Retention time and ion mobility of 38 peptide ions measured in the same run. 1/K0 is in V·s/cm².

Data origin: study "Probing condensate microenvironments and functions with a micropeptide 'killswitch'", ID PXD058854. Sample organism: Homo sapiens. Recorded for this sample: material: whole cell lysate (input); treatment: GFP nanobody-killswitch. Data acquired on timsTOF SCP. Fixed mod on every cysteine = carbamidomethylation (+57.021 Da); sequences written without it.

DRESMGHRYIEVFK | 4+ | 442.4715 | 25.6 min | 0.768
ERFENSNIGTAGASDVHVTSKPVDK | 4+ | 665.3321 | 21.9 min | 0.936
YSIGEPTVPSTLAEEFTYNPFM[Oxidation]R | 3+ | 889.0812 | 57.7 min | 1.069
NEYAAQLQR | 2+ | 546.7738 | 17.2 min | 0.877
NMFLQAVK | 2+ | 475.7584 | 33.6 min | 0.811
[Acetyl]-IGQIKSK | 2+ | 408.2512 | 15.0 min | 0.754
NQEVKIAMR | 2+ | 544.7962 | 16.9 min | 0.884
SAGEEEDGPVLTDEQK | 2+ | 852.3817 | 19.6 min | 1.054
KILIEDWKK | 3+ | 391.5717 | 24.5 min | 0.715
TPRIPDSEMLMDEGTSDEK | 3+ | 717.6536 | 34.1 min | 0.890
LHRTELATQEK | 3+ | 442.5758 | 11.3 min | 0.779
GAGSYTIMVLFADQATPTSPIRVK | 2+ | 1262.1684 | 53.8 min | 1.418
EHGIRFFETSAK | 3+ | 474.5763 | 25.3 min | 0.811
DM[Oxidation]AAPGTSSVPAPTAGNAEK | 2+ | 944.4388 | 24.8 min | 1.127
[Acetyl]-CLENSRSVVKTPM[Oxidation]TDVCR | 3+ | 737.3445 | 21.1 min | 0.951
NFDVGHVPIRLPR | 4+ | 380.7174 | 37.4 min | 0.705
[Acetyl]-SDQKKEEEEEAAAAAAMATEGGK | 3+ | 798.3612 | 30.9 min | 1.086
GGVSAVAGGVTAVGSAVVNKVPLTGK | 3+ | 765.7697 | 45.3 min | 1.054
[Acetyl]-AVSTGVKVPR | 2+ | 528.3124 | 24.2 min | 0.896
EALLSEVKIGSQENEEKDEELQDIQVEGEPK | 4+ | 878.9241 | 41.2 min | 1.042
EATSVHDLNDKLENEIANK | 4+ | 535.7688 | 30.3 min | 0.846
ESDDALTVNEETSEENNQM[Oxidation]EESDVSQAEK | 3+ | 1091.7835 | 25.1 min | 1.066
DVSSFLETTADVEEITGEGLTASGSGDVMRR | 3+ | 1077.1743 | 57.2 min | 1.249
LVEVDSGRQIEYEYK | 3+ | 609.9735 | 27.8 min | 0.866
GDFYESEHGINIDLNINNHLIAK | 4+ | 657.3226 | 43.2 min | 0.939
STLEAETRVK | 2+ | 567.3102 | 14.4 min | 0.921
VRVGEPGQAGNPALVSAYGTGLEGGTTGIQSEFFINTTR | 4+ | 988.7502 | 49.9 min | 1.092
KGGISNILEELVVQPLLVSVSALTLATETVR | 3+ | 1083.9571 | 66.0 min | 1.195
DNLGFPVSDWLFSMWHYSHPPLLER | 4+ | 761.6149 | 63.2 min | 0.981
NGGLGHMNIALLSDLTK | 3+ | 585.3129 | 48.4 min | 0.862
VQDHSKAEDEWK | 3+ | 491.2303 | 11.9 min | 0.797
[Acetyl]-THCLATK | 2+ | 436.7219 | 19.4 min | 0.785
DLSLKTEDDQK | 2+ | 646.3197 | 17.3 min | 0.991
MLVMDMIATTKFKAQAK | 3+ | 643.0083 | 52.0 min | 0.917
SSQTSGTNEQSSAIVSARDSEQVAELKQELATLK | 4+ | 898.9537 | 43.2 min | 1.093
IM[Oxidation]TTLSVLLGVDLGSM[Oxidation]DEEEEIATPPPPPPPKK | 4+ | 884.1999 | 54.3 min | 1.132
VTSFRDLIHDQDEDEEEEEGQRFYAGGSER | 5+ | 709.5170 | 35.3 min | 0.954
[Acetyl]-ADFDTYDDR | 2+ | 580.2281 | 28.4 min | 0.912